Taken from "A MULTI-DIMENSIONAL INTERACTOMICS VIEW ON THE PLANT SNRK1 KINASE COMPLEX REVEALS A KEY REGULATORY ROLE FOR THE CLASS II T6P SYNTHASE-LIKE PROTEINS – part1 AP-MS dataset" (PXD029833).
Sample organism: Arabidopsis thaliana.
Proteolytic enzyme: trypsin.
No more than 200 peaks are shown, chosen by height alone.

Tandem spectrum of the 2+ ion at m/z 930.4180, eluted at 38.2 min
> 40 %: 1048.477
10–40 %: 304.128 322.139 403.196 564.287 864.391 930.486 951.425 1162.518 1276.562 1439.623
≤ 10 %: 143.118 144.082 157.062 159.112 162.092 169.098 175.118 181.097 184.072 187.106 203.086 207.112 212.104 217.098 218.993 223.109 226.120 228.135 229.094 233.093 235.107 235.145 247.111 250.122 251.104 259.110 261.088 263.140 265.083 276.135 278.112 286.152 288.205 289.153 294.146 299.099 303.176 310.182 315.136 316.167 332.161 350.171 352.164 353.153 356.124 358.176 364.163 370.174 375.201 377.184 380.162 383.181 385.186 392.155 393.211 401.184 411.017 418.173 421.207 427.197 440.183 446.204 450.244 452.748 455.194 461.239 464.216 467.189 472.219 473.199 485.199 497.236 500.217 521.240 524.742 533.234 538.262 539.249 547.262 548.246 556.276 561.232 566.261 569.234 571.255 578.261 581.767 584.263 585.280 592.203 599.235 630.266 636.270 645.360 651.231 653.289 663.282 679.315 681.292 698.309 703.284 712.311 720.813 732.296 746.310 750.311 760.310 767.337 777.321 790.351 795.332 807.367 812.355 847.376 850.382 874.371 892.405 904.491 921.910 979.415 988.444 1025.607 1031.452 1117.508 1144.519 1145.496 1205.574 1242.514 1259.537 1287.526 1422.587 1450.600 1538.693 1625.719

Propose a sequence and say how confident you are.
SFSVYNNPSGQDNFQR (99%)

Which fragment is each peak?
y9	1048.477
y12	1439.623
y11	1276.562
y10	1162.518
b3-H2O	304.128
y7	864.391
y4	564.287
y8	951.425
b4-H2O	403.196
b3	322.139
a2	207.112
b2	235.107
y9-NH3	1031.452
y5	679.315
y11-NH3	1259.537
y12-NH3	1422.587
y14	1625.719
y1	175.118
b7-NH3	795.332
YN internal	278.112
b4	421.207
y10-NH3	1145.496
y3	450.244
y6	807.367
y2	303.176
y13	1538.693
y9(2+)	524.742
YNN internal	392.155
SV-CO internal	159.112
a4	393.211
prec-NH3(2+)	921.910
b5-H2O	566.261
b7	812.355
y10-H2O	1144.519
y4-NH3	547.262
b6-NH3	681.292
VY internal	263.140
SV internal	187.106
SVY internal	350.171
SVY-H2O internal	332.161
SVYN internal	464.216
VY-CO internal	235.145
PSGQD internal	485.199
NN internal	229.094
b2-H2O	217.098
y6-NH3	790.351
y2-NH3	286.152
y11-NH3(2+)	630.266
b9-NH3	979.415
FSVY internal	497.236
PSGQDN internal	599.235
b6	698.309
y10(2+)	581.767
FQ internal	276.135
a3	294.146
NP internal	212.104
SV-H2O internal	169.098

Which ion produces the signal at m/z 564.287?
The ion y4 accounts for m/z 564.287: the last 4 residues (NFQR), charge 1+.

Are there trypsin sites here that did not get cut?
No missed sites.

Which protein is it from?
GYF domain-containing protein (At1g27430, F4HSW8), residues 582 to 597 (shared; other genes: 5).

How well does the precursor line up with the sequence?
Theoretical m/z 930.4190; mass error -1.1 ppm.